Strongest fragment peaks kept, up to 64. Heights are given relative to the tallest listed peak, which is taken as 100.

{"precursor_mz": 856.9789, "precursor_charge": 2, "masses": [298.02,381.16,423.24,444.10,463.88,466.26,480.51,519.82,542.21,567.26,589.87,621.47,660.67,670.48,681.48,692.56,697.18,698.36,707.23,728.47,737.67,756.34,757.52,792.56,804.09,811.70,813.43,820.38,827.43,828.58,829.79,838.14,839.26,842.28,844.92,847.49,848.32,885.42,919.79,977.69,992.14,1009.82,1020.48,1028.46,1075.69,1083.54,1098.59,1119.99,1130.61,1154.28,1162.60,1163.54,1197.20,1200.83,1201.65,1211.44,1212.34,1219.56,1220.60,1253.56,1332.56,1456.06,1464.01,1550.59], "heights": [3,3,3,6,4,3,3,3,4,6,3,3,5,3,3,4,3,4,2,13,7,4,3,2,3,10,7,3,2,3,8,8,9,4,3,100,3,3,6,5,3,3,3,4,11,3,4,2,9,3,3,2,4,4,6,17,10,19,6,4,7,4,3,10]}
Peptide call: K[Oxidation]LSVHFHPSVALFAK[Oxidation] (confidence 95%)
PTMs: oxidation on K1 and oxidation on K15
Formula: C81H125N21O20
Monoisotopic mass: 1711.9410 Da
Mass error: +1.3 ppm
Intensity explained: 42%
Bond coverage: 4 of 14
Source protein: CCAAT/enhancer-binding protein zeta (CEBPZ, Q03701)
Protein positions: 718-732
Order not shown by the fragments: K1-V4, H5-A11, F13-A14
Assignments: {"381.16": "y3", "444.10": "b4", "728.47": "y13(2+) or b6", "847.49": "parent-H2O(2+)", "1130.61": "b10-H2O", "1219.56": "b11", "1220.60": "b11+i", "1332.56": "b12", "1550.59": "b14"}

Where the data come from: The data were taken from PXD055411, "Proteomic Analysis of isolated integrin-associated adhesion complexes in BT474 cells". Sample origin: Homo sapiens. The spectra were recorded on LTQ FT. Fragment m/z values are accurate only to about 0.5.